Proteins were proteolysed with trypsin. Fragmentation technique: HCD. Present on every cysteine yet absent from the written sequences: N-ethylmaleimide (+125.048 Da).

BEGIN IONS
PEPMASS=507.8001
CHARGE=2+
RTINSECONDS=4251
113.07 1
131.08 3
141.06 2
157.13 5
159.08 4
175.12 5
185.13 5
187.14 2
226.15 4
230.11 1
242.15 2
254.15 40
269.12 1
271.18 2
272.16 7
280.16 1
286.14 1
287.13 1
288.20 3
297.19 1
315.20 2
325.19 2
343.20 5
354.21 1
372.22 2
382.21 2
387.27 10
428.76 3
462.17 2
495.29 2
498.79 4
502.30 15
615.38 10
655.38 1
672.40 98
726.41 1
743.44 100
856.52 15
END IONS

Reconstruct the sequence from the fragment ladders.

Neutral precursor mass: 1013.586 Da, from m/z 507.8001 at charge 2+.

y series, read from the C-terminus, beginning at water plus a proton (19.018):
y1 175.12: +156.10 = R
y2 288.20: +113.08 = L/I
y3 387.27: +99.07 = V
y4 502.30: +115.03 = D
y5 615.38: +113.08 = L/I
y6 672.40: +57.02 = G
y7 743.44: +71.04 = A
y8 856.52: +113.08 = L/I
From the final y ion to the full peptide (MH+): 158.07 = perhaps A + S, or G + T (order unknown)

Take a proton (1.007) as the start and read the b series from the N-terminus:
b2 159.08: +158.07 = perhaps A + S, or G + T (order unknown)
b3 272.16: +113.08 = L/I
b4 343.20: +71.04 = A

Putting the steps together: (158.07 Da)LAGLDVLR. This is not a full sequence. Each L may be isoleucine.

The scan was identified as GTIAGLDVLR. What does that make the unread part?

158.07 Da is GT, whose residues add up to 158.069.
Calculated mass 1013.587 Da; observed 1013.586 Da.

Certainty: near certain
Assigned peaks:
ion	m/z
y1	175.12
y2	288.20
y3	387.27
y4	502.30
y5	615.38
y6	672.40
y7	743.44
y7^2+	372.22
y8	856.52
y8^2+	428.76
b2	159.08
b3	272.16
b4	343.20
y2-17	271.18
y6-17	655.38
y7-17	726.41
b2-18	141.06
b3-18	254.15
b4-18	325.19
b5-18	382.21
b6-18	495.29
a2	131.08
a4	315.20
prec-18^2+	498.79
IA-28 internal	157.13
IA internal	185.13
IAG internal	242.15
GLD internal	286.14